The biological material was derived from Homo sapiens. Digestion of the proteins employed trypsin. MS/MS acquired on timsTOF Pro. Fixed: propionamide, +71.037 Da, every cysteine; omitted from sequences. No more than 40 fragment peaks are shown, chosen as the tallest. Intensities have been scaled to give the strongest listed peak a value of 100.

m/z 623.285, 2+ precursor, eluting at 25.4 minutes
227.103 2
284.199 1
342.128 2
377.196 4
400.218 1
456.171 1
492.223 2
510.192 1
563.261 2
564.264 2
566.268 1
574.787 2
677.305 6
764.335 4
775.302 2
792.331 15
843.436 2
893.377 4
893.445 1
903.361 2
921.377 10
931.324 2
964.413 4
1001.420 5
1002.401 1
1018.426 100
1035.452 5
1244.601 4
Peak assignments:
377.196: y3 +MAR
492.223: y4 +D
563.261: y5 +A
677.305: y6 +N
792.331: y7 +D
921.377: y8 +E
1018.426: y9 +P
775.302: y7-17
903.361: y8-18
227.103: internal PE
342.128: internal PED
456.171: internal PEDN
Leading candidate: NIPEDNADMAR (0.99)
Modifications: none
Intensity explained: 79%
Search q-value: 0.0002
Observed mass: 1244.555 Da
Order not fixed by the main ion series: N1-I2, M9-R11